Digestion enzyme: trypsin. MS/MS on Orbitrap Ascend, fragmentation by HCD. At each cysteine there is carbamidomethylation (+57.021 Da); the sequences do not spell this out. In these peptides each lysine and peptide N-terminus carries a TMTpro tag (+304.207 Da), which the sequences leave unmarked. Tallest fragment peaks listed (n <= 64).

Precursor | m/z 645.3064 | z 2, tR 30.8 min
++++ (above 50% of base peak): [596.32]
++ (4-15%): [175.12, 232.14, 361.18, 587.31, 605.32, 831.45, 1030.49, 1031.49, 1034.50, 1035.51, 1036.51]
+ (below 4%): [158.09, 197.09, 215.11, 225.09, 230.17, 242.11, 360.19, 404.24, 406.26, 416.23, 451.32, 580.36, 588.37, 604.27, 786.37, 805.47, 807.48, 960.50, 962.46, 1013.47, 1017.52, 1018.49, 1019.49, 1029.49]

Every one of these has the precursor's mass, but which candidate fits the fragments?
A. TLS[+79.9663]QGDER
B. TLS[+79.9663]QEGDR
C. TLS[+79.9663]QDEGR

(C)
Count of matched b and y ions: 3 for A, 3 for B and 5 for C.

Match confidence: confident
Matched peaks: 158.09 is y1-NH3, 175.12 is y1, 215.11 is y2-NH3, 232.14 is y2, 361.18 is y3, 406.26 is b1, 588.37 is b3-H3PO4, 596.32 is parent-H3PO4^2+, 604.27 is y5, 786.37 is y7-H3PO4, 831.45 is b5-H3PO4, 960.50 is b6-H3PO4, 1017.52 is b7-H3PO4